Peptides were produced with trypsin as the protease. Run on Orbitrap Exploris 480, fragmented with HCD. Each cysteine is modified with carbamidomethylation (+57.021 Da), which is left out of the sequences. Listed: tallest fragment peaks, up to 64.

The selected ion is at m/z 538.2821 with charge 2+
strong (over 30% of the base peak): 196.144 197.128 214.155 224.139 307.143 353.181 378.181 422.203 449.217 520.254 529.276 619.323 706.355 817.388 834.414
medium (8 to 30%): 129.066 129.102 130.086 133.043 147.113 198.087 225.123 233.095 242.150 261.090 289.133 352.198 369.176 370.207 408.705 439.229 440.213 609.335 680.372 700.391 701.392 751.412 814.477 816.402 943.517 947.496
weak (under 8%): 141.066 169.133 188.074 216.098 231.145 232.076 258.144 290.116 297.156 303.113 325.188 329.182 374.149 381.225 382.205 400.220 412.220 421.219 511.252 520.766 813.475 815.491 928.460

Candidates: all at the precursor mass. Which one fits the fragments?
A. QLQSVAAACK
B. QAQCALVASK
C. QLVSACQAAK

Answer: A

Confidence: almost certain, 99%
Fragment annotation:
147.113  y1
307.143  y2
378.181  y3
449.217  y4
520.254  y5
619.323  y6
706.355  y7
834.414  y8
947.496  y9
242.150  b2
370.207  b3
129.102  y1-H2O
130.086  y1-NH3
289.133  y2-H2O
290.116  y2-NH3
816.402  y8-H2O
817.388  y8-NH3
408.705  y8-H2O 2+
224.139  b2-H2O
225.123  b2-NH3
352.198  b3-H2O
353.181  b3-NH3
439.229  b4-H2O
440.213  b4-NH3
609.335  b6-H2O
680.372  b7-H2O
751.412  b8-H2O
214.155  a2
529.276  precursor-H2O 2+
198.087  int. QS-H2O
216.098  int. QS
232.076  int. AC
258.144  int. SVA
303.113  int. AAC
329.182  int. LQS
374.149  int. AAAC
133.043  imm(C(cam))